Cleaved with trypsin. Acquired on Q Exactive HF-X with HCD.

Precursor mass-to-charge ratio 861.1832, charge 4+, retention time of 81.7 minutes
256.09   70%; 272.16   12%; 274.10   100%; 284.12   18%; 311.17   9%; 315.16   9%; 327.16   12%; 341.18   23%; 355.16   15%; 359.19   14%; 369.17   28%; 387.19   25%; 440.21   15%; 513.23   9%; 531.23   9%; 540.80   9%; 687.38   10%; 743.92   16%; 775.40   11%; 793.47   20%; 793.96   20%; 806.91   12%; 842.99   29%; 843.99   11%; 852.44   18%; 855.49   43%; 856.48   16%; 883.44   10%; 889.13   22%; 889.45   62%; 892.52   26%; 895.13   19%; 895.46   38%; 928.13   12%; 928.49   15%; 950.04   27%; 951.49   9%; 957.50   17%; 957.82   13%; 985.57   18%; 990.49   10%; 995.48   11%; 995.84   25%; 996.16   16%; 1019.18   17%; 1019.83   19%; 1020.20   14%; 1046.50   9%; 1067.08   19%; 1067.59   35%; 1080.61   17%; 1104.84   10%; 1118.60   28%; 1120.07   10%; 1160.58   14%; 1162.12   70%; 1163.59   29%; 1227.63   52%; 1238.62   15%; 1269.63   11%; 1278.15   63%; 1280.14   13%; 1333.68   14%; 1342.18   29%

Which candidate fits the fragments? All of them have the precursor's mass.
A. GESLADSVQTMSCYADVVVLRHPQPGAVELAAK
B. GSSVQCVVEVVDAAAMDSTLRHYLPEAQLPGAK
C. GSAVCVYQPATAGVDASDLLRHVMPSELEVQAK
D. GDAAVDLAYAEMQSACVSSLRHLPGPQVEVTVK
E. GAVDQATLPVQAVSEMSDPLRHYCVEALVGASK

Final answer: A, GESLADSVQTMSCYADVVVLRHPQPGAVELAAK. Matched b and y ion counts: 23 for A, 1 for B, 1 for C, 0 for D and 1 for E.

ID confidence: very high
Fragment ions: 855.49 = y9, 1080.61 = y11, 540.80 = y11²⁺, 687.38 = y13²⁺, 743.92 = y14²⁺, 793.47 = y15²⁺, 842.99 = y16²⁺, 892.52 = y17²⁺, 950.04 = y18²⁺, 985.57 = y19²⁺, 1067.08 = y20²⁺, 1118.60 = y21²⁺, 1162.12 = y22²⁺, 1227.63 = y23²⁺, 1278.15 = y24²⁺, 852.44 = y24³⁺, 1342.18 = y25²⁺, 895.13 = y25³⁺, 928.13 = y26³⁺, 995.48 = y28³⁺, 1019.18 = y29³⁺, 274.10 = b3, 387.19 = b4, 272.16 = y3-NH3, 1269.63 = y24-NH3²⁺, 1333.68 = y25-NH3²⁺, 256.09 = b3-H2O, 369.17 = b4-H2O, 440.21 = b5-H2O, 359.19 = a4, 315.16 = internal-SVQ, 1067.59 = y20²⁺ iso1